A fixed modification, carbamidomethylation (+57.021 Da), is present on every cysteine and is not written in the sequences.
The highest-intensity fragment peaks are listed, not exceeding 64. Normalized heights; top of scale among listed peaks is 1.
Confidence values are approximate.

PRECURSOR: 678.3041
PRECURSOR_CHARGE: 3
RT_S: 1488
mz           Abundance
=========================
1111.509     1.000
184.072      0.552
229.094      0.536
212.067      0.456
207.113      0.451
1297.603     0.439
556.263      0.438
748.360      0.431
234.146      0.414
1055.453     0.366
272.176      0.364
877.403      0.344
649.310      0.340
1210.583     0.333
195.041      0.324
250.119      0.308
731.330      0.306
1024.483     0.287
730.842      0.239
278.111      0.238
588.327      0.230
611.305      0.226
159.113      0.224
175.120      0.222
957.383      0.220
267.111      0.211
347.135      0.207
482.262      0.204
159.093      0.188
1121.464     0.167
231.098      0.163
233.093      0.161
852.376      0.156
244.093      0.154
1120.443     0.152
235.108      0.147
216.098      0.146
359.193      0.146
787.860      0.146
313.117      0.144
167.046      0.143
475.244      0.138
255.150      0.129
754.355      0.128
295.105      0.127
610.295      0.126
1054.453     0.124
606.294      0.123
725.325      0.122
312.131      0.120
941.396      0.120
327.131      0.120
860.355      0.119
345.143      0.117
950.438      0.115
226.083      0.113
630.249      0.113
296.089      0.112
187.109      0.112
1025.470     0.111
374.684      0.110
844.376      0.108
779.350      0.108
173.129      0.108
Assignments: 159.11 -> int SV-CO, 187.11 -> int SV, 207.11 -> int SF-CO, 212.07 -> b2-NH3, 216.10 -> int NT, 226.08 -> int EN-H2O, 229.09 -> b2, 231.10 -> int TE, 234.15 -> y2, 235.11 -> int SF, 244.09 -> int EN, 267.11 -> int EH, 312.13 -> b3-H2O, 313.12 -> b3-NH3, 327.13 -> int NTE-H2O, 345.14 -> int NTE, 374.68 -> y6++, 482.26 -> y4, 556.26 -> y9++, 611.31 -> y5, 649.31 -> y11++, 730.84 -> y12++, 731.33 -> y6-NH3, 748.36 -> y6, 779.35 -> y13-NH3++, 787.86 -> y13++, 852.38 -> y14++, 877.40 -> y7, 1024.48 -> y8, 1111.51 -> y9, 1210.58 -> y10, 1297.60 -> y11
Proposed sequence: NNTENYSVSFEHETFSK
How sure: very strong, 99%
Chemical formula: C88H125N23O33 | Theoretical neutral mass: 2031.8810 Da | Matched intensity: 60% | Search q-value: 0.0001 | Precursor neutral mass: 2031.890 Da

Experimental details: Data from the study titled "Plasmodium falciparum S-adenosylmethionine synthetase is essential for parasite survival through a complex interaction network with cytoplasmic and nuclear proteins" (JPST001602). Sample details: organism: Plasmodium falciparum; strain: NF54; extract: streptavidin pull-down of biotinylated proteins; method: nanoLC-MS/MS Orbitrap Exploris 480 DDA positive mode. Proteins were proteolysed with trypsin. Acquired with HCD fragmentation.